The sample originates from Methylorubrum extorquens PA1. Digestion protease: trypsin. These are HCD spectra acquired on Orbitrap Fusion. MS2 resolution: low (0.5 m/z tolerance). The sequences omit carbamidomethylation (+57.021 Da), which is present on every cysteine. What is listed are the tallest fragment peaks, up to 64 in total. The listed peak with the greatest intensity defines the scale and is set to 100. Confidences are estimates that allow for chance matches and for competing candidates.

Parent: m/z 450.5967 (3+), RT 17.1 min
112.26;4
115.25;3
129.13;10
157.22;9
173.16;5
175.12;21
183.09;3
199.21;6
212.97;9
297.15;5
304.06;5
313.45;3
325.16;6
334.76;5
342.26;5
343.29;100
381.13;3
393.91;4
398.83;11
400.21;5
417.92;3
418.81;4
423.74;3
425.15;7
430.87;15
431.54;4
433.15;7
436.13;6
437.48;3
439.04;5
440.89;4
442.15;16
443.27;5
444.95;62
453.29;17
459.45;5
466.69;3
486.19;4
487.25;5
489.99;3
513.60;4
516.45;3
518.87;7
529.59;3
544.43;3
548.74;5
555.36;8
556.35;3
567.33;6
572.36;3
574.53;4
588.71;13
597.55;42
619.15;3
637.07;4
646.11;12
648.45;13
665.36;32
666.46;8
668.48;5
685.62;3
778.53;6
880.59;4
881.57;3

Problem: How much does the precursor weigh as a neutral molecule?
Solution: Result 1348.768 Da; calc: (m/z − 1.00728) × 3.

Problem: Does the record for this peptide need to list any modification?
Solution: No modifications to list.

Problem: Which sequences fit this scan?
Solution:
1. RPAQPDLIQRR (0.99)

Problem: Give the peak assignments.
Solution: 343.29 y5++ | 444.95 p-H2O+++ | 597.55 y10++ | 665.36 b6 | 175.12 y1 | 453.29 b4 | 398.83 y10+++ | 129.13 a1 | 157.22 y1-H2O or y2-H2O++ | 666.46 b6 13C | 555.36 y4-NH3 | 778.53 b7 | 325.16 b3 | 556.35 y4-NH3 13C | 572.36 y4

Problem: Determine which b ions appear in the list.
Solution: b3, b4, b6 and b7.

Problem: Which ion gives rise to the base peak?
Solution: It is y5++ at m/z 343.29: the last 5 residues (LIQRR), charge 2+.

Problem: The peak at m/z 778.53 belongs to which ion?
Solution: m/z 778.53 = b7; the first 7 residues (RPAQPDL), charge 1+.

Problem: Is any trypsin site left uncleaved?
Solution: Cleavage was missed after R10, for a total of 1.